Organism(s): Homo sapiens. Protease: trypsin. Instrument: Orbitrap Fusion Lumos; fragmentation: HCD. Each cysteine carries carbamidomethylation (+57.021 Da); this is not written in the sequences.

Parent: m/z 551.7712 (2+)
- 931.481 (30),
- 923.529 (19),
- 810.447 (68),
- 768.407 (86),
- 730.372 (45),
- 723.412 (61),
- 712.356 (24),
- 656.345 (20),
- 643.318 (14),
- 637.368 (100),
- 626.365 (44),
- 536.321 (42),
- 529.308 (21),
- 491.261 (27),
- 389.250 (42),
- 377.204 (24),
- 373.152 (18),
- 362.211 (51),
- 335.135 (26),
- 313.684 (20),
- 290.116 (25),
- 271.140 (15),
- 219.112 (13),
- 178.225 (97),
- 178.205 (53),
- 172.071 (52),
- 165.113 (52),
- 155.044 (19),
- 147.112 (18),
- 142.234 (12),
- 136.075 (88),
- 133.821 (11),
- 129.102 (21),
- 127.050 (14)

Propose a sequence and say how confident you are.
1. GNYMTFK[GG]K (confidence 0.99)

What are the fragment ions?
y1 = 147.112, y2 = 389.250, y3 = 536.321, y4 = 637.368, y5 = 768.407, y6 = 931.481, b2 = 172.071, b3 = 335.135, y1-H2O = 129.102, b2-NH3 = 155.044, int. TFK[GG] = 491.261, Imm-Y = 136.075

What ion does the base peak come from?
m/z 637.368 is identified as y4, representing the last 4 residues (TFKK), charge 1+.

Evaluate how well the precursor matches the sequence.
The calculated m/z comes out at 551.7711, for an error of +0.1 ppm.

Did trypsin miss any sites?
Count: 0.